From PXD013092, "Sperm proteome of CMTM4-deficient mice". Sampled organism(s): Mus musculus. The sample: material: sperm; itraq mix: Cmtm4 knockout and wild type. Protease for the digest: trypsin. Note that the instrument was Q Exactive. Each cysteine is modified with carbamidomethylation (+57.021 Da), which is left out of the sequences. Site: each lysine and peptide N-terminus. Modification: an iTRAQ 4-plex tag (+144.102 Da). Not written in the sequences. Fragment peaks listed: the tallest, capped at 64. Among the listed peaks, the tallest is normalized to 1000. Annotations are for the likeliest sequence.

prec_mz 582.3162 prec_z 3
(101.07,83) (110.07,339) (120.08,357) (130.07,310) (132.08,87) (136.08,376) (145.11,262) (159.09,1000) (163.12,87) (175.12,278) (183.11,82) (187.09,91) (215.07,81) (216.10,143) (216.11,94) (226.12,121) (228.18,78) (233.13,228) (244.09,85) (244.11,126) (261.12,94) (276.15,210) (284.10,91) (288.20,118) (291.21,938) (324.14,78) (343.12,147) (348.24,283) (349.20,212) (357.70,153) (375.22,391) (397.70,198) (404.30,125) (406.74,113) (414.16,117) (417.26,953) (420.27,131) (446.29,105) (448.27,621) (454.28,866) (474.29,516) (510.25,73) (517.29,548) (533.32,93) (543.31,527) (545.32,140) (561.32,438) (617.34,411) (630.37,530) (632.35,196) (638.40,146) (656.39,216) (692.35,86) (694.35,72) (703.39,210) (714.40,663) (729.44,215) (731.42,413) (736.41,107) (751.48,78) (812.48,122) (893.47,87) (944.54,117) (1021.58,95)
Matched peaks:
mz,ion
291.21,y1
454.28,y2
617.34,y3
714.40,y4
357.70,y4 2+
276.15,b1
375.22,b2
474.29,b3
561.32,b4
731.42,b6
543.31,b4-H2O
656.39,b5-H2O
446.29,a3
533.32,a4
216.11,int(GW-CO)
233.13,int(PY-CO)
244.11,int(GW)
261.12,int(PY)
136.08,Imm-Y
159.09,Imm-W
145.11,tag ion
Putative peptide: MVVSIGWNPYYK
Probability: 0.99
Other candidates: nothing close
Calculated monoisotopic mass: 1743.9262 Da; Mass error: +0.3 ppm; Bonds covered: 9 of 11; Taxon: Mus musculus; Neutral mass: 1743.927 Da